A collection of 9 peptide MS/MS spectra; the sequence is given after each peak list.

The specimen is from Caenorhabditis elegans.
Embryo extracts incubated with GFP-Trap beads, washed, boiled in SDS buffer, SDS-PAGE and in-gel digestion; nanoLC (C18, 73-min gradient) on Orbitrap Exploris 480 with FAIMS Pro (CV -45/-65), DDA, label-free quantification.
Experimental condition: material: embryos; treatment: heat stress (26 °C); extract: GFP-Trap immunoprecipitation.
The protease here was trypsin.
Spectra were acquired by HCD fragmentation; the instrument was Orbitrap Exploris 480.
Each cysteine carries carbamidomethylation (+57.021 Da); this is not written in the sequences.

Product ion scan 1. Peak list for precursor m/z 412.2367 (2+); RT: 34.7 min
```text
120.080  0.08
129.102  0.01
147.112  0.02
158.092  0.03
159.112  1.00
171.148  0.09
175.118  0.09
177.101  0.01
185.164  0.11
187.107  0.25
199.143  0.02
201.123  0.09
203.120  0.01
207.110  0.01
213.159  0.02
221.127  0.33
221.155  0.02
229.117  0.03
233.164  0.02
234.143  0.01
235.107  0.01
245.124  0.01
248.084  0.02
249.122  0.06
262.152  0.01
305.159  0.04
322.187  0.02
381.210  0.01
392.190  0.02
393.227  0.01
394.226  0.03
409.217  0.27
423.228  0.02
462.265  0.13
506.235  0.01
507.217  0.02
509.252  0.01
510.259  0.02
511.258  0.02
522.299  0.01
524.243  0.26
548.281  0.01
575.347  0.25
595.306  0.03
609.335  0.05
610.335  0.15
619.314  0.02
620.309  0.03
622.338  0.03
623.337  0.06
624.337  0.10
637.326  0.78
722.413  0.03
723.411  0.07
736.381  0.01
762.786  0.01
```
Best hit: TFLSISR [95%]
PTMs: none
Elemental formula: C37H62N10O11
Bonds covered: 5 of 6
Species: Caenorhabditis elegans
Peak assignments: F immonium at 120.080, y1-NH3 at 158.092, y1 at 175.118, a2 at 221.127, y2-NH3 at 245.124, b2 at 249.122, y2 at 262.152, y4 at 462.265, y5 at 575.347, y6 at 722.413

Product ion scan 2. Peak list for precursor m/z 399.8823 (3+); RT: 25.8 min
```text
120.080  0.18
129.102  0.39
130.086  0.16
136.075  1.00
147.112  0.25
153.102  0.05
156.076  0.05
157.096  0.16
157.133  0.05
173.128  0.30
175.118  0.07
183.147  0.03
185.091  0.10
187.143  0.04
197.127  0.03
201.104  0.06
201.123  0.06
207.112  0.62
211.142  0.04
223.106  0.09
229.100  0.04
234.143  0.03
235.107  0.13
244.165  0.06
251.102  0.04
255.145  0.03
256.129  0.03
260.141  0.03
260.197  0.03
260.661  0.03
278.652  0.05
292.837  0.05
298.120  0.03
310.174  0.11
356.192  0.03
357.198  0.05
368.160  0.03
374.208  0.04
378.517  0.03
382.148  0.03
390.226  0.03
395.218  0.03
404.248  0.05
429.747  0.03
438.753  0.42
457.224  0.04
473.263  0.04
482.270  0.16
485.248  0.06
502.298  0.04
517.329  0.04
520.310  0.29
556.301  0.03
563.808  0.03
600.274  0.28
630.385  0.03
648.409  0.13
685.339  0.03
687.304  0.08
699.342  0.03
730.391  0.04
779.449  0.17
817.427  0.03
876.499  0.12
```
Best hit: AYSPMKPLYK [99%]
PTMs: none
Elemental formula: C57H88N12O14S
Bonds covered: 8 of 9
Species: Caenorhabditis elegans
Peak assignments: y1-H2O at 129.102, y1-NH3 at 130.086, Y immonium at 136.075, y1 at 147.112, internal-SP-CO at 157.096, internal-PL-CO at 183.147, internal-SP at 185.091, internal-PM-CO at 201.104, a2 at 207.112, internal-PL at 211.142, internal-YS-CO at 223.106, internal-PM at 229.100, b2 at 235.107, internal-YS at 251.102, internal-MK at 260.141, y4(2+) at 260.661, y7(3+) at 292.837, y2 at 310.174, internal-PLY at 374.208, y6(2+) at 390.226, y7(2+) at 438.753, y8-H2O(2+) at 473.263, y8(2+) at 482.270, y4-H2O at 502.298, y4 at 520.310, y9(2+) at 563.808, y5 at 648.409, internal-PMKPLY at 730.391, y6 at 779.449, y7 at 876.499

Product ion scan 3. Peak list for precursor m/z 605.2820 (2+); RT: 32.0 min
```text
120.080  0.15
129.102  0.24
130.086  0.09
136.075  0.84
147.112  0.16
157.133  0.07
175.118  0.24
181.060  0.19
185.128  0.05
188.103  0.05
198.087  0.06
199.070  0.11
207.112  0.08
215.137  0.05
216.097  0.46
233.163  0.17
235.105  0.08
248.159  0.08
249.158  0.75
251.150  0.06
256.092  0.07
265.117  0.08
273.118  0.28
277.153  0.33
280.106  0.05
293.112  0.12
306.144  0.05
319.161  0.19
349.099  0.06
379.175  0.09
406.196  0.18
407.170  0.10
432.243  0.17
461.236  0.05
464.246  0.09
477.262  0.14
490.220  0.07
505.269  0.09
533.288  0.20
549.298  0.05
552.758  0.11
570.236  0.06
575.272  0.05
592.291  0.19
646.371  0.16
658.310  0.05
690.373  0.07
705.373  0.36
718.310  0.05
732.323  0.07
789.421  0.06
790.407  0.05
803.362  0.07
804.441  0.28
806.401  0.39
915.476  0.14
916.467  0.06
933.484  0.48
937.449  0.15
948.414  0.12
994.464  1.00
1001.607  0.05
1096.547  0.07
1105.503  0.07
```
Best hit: SQGMCLTLGDK [99%]
PTMs: only the fixed ones
Elemental formula: C48H84N14O18S2
Bonds covered: 9 of 10
Species: Caenorhabditis elegans
Peak assignments: y1-H2O at 129.102, y1-NH3 at 130.086, y1 at 147.112, a2 at 188.103, b2-H2O at 198.087, b2-NH3 at 199.070, b2 at 216.097, b3-NH3 at 256.092, b3 at 273.118, y3 at 319.161, internal-GMC at 349.099, y4 at 432.243, y5 at 533.288, y10-H2O(2+) at 552.758, y6 at 646.371, y7 at 806.401, y8 at 937.449, b9 at 948.414, y9 at 994.464, y10-NH3 at 1105.503

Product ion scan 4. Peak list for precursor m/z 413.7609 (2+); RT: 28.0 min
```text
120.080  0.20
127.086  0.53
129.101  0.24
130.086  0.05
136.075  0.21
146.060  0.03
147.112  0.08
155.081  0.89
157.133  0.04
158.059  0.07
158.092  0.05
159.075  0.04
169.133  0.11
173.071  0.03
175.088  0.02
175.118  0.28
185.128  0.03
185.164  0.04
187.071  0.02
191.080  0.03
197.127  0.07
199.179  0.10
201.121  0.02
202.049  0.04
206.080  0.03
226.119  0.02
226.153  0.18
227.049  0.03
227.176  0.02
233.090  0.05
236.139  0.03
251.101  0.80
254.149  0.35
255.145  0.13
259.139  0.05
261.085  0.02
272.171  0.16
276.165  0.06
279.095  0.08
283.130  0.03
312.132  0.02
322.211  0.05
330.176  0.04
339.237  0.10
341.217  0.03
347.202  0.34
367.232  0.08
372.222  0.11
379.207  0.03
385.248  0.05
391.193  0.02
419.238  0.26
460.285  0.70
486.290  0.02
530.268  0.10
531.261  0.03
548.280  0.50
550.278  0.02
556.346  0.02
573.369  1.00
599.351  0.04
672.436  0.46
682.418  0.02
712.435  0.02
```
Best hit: GPVLLATR [99%]
PTMs: none
Elemental formula: C37H67N11O10
Bonds covered: 7 of 7
Species: Caenorhabditis elegans
Peak assignments: a2 at 127.086, b2 at 155.081, internal-LA-CO at 157.133, y1-NH3 at 158.092, internal-PV-CO at 169.133, y1 at 175.118, internal-LA at 185.128, internal-PV at 197.127, internal-LL-CO at 199.179, a3 at 226.153, internal-LL at 227.176, b3-H2O at 236.139, b3 at 254.149, y2-NH3 at 259.139, y2 at 276.165, y3-NH3 at 330.176, a4 at 339.237, y3 at 347.202, b4 at 367.232, y7(2+) at 385.248, y4 at 460.285, y5-NH3 at 556.346, y5 at 573.369, y6 at 672.436

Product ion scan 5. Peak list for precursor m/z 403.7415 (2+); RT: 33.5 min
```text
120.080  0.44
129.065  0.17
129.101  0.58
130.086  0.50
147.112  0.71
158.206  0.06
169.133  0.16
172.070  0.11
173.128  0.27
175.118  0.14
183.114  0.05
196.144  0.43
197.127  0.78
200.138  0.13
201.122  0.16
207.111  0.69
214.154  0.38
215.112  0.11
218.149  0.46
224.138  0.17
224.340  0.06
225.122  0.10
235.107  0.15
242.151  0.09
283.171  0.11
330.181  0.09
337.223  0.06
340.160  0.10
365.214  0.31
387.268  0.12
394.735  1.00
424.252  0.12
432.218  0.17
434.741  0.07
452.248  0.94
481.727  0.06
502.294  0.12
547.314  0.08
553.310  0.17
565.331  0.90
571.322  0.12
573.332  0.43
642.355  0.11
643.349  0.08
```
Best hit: QILSFAK [99%]
PTMs: none
Elemental formula: C38H63N9O10
Bonds covered: 5 of 6
Species: Caenorhabditis elegans
Peak assignments: F immonium at 120.080, y1-H2O at 129.101, y1-NH3 at 130.086, y1 at 147.112, y2-H2O at 200.138, y2-NH3 at 201.122, internal-SF-CO at 207.111, a2 at 214.154, y2 at 218.149, b2-H2O at 224.138, b2-NH3 at 225.122, internal-SF at 235.107, b2 at 242.151, y5(2+) at 283.171, b3-H2O at 337.223, y3 at 365.214, precursor-H2O(2+) at 394.735, b4-H2O at 424.252, y4 at 452.248, y5-H2O at 547.314, y5 at 565.331, b5-H2O at 571.322, b6-H2O at 642.355, b6-NH3 at 643.349

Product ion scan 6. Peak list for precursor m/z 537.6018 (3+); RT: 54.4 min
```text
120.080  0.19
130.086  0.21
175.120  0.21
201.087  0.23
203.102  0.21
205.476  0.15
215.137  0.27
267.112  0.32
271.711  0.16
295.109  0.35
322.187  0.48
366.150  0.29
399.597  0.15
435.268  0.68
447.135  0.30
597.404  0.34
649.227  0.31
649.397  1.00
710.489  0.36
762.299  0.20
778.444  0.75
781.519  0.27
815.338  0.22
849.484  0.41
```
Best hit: TTSDEDLAELTIFR [99%]
PTMs: none
Elemental formula: C69H111N17O27
Bonds covered: 8 of 13
Species: Caenorhabditis elegans
Peak assignments: F immonium at 120.080, y1 at 175.120, internal-AE at 201.087, b2 at 203.102, internal-LT at 215.137, y2 at 322.187, y3 at 435.268, internal-SDED at 447.135, b6 at 649.227, y5 at 649.397, y6 at 778.444, b8-H2O at 815.338, y7 at 849.484

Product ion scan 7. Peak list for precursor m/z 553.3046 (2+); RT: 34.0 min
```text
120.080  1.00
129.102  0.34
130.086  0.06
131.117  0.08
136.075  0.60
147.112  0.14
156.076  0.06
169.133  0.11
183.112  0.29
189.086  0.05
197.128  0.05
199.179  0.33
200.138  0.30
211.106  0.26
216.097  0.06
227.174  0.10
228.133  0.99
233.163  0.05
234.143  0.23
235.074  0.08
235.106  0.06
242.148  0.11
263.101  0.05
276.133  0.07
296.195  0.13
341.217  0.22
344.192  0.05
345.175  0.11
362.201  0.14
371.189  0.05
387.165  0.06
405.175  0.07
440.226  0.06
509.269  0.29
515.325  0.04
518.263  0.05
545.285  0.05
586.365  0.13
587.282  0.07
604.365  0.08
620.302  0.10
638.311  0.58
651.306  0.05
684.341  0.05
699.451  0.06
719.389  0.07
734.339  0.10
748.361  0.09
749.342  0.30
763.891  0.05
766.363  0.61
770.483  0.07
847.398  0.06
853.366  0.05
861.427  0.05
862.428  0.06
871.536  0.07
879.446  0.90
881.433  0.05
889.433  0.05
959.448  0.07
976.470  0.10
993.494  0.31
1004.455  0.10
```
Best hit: M(ox)STAIALINR [90%]
PTMs: oxidation on M1
Elemental formula: C46H84N14O15S
Bonds covered: 5 of 9
Species: Caenorhabditis elegans
Peak assignments: b2 at 235.074, y4 at 515.325, y5 at 586.365, y6 at 699.451, y7 at 770.483, y8 at 871.536

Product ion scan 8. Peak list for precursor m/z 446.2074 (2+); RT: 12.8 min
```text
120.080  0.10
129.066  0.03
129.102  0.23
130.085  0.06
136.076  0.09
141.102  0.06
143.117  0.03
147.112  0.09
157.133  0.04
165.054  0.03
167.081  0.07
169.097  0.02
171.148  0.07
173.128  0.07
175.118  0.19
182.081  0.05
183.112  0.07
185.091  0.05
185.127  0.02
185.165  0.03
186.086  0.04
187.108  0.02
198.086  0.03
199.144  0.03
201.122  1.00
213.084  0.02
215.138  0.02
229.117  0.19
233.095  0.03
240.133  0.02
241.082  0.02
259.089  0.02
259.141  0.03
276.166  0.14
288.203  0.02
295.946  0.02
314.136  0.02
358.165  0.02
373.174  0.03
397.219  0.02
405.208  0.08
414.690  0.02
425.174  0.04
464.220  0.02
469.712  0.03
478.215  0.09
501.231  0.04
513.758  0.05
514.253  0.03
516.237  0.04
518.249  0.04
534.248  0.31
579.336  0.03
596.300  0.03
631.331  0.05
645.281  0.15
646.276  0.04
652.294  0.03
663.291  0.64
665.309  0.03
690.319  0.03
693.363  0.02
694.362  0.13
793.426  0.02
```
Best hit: DLEEETR [99%]
PTMs: none
Elemental formula: C35H58N10O17
Bonds covered: 5 of 6
Species: Caenorhabditis elegans
Peak assignments: y1 at 175.118, a2 at 201.122, b2 at 229.117, internal-EE-H2O at 241.082, internal-EE at 259.089, y2-NH3 at 259.141, y2 at 276.166, y3 at 405.208, y4-H2O at 516.237, y4 at 534.248, y5-H2O at 645.281, y5 at 663.291

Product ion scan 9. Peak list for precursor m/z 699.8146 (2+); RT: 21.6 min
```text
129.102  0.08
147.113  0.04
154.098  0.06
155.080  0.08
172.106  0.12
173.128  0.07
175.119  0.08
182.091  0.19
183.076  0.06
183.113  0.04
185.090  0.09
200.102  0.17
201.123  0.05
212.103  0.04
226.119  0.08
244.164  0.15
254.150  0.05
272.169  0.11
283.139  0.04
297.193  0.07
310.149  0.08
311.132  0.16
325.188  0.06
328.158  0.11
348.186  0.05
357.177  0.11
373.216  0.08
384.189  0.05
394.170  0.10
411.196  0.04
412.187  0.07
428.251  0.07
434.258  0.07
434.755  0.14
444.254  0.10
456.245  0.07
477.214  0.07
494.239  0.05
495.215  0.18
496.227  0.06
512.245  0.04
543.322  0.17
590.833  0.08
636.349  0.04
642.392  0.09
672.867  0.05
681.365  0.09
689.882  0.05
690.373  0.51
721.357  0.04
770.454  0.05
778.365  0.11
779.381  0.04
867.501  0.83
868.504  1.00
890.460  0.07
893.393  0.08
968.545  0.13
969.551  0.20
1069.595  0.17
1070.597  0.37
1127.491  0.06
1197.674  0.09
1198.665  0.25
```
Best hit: LSASM(ox)DGPEFSNK [90%]
PTMs: oxidation on M5
Elemental formula: C58H91N15O23S
Bonds covered: 6 of 12
Species: Caenorhabditis elegans
Peak assignments: y1-H2O at 129.102, y1 at 147.113, a2 at 173.128, b2-H2O at 183.113, b2 at 201.123, a3 at 244.164, b3-H2O at 254.150, y3 at 348.186, y6 at 721.357, y7 at 778.365, y8 at 893.393